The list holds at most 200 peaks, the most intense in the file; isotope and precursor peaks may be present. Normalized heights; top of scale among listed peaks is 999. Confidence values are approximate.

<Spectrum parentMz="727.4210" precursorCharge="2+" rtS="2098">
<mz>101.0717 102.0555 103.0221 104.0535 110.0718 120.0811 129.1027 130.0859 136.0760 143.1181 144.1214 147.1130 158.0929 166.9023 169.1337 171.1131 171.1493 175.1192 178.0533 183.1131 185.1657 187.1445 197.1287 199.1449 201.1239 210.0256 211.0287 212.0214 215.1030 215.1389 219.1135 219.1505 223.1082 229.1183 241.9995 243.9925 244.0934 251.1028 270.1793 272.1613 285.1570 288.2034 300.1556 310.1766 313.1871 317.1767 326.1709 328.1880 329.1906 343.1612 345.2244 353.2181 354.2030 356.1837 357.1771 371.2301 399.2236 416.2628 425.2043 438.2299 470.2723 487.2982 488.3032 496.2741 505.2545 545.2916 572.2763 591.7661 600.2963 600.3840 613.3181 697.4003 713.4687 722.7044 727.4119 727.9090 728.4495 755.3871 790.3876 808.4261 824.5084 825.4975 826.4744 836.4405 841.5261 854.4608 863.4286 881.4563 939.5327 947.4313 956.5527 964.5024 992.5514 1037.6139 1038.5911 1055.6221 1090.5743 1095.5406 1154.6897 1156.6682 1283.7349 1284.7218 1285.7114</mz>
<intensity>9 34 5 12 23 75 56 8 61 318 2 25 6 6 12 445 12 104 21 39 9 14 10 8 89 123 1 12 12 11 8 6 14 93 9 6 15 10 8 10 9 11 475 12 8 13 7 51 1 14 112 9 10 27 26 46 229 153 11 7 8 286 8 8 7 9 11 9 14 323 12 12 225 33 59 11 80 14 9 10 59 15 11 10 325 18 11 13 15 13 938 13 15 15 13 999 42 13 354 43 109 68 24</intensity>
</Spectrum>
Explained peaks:
Imm-Q 101.0717
Imm-E 102.0555
a2 143.1181
a2 13C 144.1214
y1-NH3 158.0929
b2 171.1131
internal VV-CO 171.1493
y1 175.1192
internal VV 199.1449
internal VE-CO 201.1239
internal VD 215.1030
internal VE 229.1183
internal DQ 244.0934
a3 272.1613
y2 288.2034
b3 300.1556
internal VEV-H2O 310.1766
internal LAAG 313.1871
internal VEV 328.1880
internal VEV 13C 329.1906
internal VDQ 343.1612
y3 345.2244
internal DQL 357.1771
a4 371.2301
b4 399.2236
y4 416.2628
y5-NH3 470.2723
y5 487.2982
y5 13C 488.3032
y6 600.3840
b6 613.3181
y7 713.4687
y8 841.5261
b8 854.4608
y9-NH3 939.5327
y9 956.5527
y10-H2O 1037.6139
b10 1038.5911
y10 1055.6221
y11 1154.6897
y12 1283.7349
Best match: AVEVVDQLLAAGIR
Confidence in the match: secure, 99%
Modifications: none; Elemental formula: C64H112N18O20; Calculated monoisotopic mass: 1452.8300 Da; Intensity explained: 82%; Backbone bonds with an ion: 12 of 13; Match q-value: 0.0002; Organism: Acanthamoeba castellanii

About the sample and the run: The sample was taken from Acanthamoeba castellanii str. Neff. Cysts bead-beaten, cyst walls purified on Percoll gradient and membrane filtration, reduced, alkylated, trypsin or chymotrypsin digestion; C18 nanoUPLC, 2-40% ACN gradient 40 or 90 min, Q Exactive or Q Exactive HF, data-dependent. Recorded for this sample: strain: Neff; material: purified mature cyst walls. Protease for the digest: trypsin.